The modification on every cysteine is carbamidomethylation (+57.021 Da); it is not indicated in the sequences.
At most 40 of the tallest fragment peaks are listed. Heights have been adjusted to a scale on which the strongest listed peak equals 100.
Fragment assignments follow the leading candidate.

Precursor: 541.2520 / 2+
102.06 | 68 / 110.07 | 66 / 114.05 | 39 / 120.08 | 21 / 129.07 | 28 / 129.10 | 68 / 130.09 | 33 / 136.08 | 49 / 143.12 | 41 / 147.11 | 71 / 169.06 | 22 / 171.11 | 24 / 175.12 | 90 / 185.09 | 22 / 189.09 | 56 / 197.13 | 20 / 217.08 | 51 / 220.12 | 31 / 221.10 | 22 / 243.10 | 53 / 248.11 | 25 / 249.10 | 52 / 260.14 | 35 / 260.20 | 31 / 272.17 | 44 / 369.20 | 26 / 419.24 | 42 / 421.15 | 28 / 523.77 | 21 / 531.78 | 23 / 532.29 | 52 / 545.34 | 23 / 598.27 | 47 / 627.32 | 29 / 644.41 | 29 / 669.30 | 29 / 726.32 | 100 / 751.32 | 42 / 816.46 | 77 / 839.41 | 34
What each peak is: 102.06 is immonium E, 110.07 is immonium H, 114.05 is b1, 175.12 is y1, 243.10 is b2, 369.20 is y3, 598.27 is y6, 669.30 is y7, 726.32 is y8, 839.41 is y9
Proposed sequence: (ac)-AELGAGGDGHR, probable, 90%
Modifications: acetylation on the N-terminus; Molecular formula: C43H68N16O17; Error: -5.0 ppm; Share of listed intensity explained: 33%; Cleavages seen: 7 of 10; Protein's organism: Homo sapiens; Precursor neutral mass: 1080.489 Da; Stretches of unproven order: G6-D8, G9-H10

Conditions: Species: Homo sapiens. Sample details: material: tumor tissue; clinical group: adamantinomatous craniopharyngioma. Protein digestion was performed with trypsin. These are HCD spectra acquired on Q Exactive Plus.